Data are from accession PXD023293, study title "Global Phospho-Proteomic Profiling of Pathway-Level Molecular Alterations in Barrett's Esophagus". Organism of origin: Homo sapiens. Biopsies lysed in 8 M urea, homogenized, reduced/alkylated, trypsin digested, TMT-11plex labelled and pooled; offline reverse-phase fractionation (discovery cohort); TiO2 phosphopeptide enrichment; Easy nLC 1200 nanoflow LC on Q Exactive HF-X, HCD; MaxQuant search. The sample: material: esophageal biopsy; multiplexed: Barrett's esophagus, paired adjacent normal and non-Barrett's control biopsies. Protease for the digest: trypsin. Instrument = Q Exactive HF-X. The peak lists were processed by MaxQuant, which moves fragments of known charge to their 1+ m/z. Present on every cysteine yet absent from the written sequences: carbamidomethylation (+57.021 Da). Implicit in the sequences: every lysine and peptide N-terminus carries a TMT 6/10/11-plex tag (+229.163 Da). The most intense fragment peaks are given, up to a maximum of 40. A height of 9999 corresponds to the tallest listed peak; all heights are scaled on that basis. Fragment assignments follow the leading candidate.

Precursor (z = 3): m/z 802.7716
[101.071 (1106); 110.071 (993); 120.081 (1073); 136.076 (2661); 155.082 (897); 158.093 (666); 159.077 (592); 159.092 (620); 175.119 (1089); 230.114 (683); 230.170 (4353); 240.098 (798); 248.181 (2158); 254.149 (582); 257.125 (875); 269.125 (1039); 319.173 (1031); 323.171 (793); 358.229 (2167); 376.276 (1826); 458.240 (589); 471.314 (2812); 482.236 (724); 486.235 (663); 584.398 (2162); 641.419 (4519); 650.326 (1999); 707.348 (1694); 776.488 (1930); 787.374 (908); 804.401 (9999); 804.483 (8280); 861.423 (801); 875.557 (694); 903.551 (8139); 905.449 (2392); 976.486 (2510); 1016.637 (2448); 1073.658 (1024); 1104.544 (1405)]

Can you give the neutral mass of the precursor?
With 1.00728 as the proton mass, (m/z − 1.00728) × 3 = 2405.293 Da.

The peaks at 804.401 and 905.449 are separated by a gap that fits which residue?
The gap is 101.048, which matches threonine (T), residue mass 101.048.

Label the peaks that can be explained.
101.071 = Q immonium, 136.076 = Y immonium, 155.082 = PG internal, 158.093 = y(1)-NH3, 159.077 = GT internal, 175.119 = y(1), 230.114 = TQ internal, 230.170 = cleaved tag, 257.125 = QQ internal, 319.173 = y(3), 323.171 = PGPA internal, 358.229 = b(1), 471.314 = b(2), 482.236 = y(4), 486.235 = PGPAY internal, 584.398 = b(3), 641.419 = b(4), 650.326 = y(6), 707.348 = y(7), 776.488 = a(5), 787.374 = y(8)-NH3, 804.401 = y(8), 804.483 = b(5), 875.557 = a(6), 903.551 = b(6), 905.449 = y(9), 976.486 = y(10), 1016.637 = b(7), 1073.658 = b(8), 1104.544 = y(11)

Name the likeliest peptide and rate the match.
QIIGYVIGTQQATPGPAYSGR (prob. 99%)

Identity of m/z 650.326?
m/z 650.326 is due to y(6), that is, the last 6 residues (PAYSGR), charge 1+.